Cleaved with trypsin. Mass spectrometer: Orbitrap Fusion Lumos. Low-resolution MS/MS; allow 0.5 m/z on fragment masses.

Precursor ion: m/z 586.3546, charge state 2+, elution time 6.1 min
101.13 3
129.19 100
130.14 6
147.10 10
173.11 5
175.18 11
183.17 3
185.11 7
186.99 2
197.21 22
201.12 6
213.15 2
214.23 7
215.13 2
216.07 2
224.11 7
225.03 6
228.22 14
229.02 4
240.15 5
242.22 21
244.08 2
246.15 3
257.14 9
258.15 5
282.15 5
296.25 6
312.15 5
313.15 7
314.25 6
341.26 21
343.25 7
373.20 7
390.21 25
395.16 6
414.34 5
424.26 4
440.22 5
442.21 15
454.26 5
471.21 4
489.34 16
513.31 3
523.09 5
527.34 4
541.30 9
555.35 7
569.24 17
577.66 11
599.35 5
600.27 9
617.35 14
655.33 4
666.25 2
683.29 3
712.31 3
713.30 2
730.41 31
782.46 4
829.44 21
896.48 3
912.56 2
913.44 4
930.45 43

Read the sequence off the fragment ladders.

With m/z 586.3546 and charge 2+, the precursor has a neutral mass of 1170.695 Da.

Reading the y ions from the C-terminus, with water plus a proton (19.018) as the start:
y1 147.10: +128.08 = K/Q
y3 390.21: +243.11 = perhaps D + K/Q, or E + N, or G + W, or R + S (order unknown)
y4 489.34: +99.13 = V
y5 617.35: +128.01 = K/Q
y6 730.41: +113.06 = L/I
y7 829.44: +99.03 = V
y8 930.45: +101.01 = T
From the last y ion up to MH+: 241.25 = perhaps K/Q + L/I (order unknown)

The b-ion series, read from the N-terminus, with a start of 1.007 (one proton):
b2 242.22: +241.21 = perhaps K/Q + L/I (order unknown)
b3 343.25: +101.03 = T
b4 442.21: +98.96 = V
b5 555.35: +113.14 = L/I
b7 782.46: +227.11 = perhaps A + R, or K/Q + V, or L/I + N (order unknown)
b8 896.48: +114.02 = N
MH+ less water exceeds the last b ion by 257.21, corresponding to perhaps A + W, or C(+57.02) + P, or E + K/Q, or R + T (order unknown)

Across the two ladders, b 896.48 to the complement of y 147.10: 129.13 = E

Putting the steps together: (241.21 Da)TVL(K/Q)VNE(K/Q). This is not a full sequence. L stands for leucine or isoleucine, which have the same mass.

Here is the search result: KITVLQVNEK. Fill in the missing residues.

The gap of 241.21 is KI, calculated 241.179.
The whole peptide comes to 1170.697 Da, against 1170.695 measured.

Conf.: 99%
Annotation: y1-H2O 129.19 | y8 930.45 | y6 730.41 | y3 390.21 | y7 829.44 | b2 242.22 | y4 489.34 | b4 442.21 | y5 617.35 | p-H2O^2+ 577.66 | y1 147.10 | y5-NH3 600.27 | y3-NH3 373.20 | a2 214.23 | b2-H2O 224.11 | b5 555.35 | b3 343.25 | a4 414.34 | y5-H2O 599.35 | b4-H2O 424.26 | y4-H2O 471.21 | b7 782.46 | a1 101.13 | b8 896.48 | y6-H2O 712.31 | y8-H2O 912.56